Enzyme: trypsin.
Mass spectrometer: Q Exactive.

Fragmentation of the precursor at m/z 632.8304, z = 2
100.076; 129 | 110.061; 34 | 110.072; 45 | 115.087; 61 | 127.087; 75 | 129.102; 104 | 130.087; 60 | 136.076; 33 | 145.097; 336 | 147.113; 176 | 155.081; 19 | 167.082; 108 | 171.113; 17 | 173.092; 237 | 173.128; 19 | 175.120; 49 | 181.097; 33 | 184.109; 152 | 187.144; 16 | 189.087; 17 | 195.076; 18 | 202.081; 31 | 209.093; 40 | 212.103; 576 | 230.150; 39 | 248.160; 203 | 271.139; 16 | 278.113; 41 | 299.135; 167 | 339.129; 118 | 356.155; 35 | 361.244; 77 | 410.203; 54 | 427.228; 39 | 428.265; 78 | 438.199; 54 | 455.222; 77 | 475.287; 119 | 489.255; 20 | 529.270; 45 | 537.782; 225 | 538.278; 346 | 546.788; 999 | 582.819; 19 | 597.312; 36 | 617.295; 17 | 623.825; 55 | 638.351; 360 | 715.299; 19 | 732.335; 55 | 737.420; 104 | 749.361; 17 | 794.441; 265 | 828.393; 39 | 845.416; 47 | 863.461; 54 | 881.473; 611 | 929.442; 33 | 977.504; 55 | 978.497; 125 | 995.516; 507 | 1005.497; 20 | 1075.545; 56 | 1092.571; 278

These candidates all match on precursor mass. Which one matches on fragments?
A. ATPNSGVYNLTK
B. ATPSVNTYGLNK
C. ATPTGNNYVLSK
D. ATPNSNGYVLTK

A, peptide ATPNSGVYNLTK. b and y ions matched to peaks: 13 for A, 6 for B, 6 for C and 10 for D.

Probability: 0.99
Fragment annotation: 129.102 is y1-18, 130.087 is y1-17, 136.076 is imm. Y, 145.097 is a2, 147.113 is y1, 155.081 is b2-18, 173.092 is b2, 184.109 is internal-PN-28, 202.081 is internal-NS, 212.103 is internal-PN, 230.150 is y2-18, 248.160 is y2, 278.113 is internal-YN, 299.135 is internal-PNS, 356.155 is internal-PNSG, 361.244 is y3, 455.222 is internal-PNSGV, 475.287 is y4, 489.255 is y9-18^2, 537.782 is y10-18^2, 538.278 is y10-17^2, 546.788 is y10^2, 597.312 is y11^2, 623.825 is prec-18^2, 638.351 is y5, 737.420 is y6, 794.441 is y7, 863.461 is y8-18, 881.473 is y8, 977.504 is y9-18, 978.497 is y9-17, 995.516 is y9, 1075.545 is y10-17, 1092.571 is y10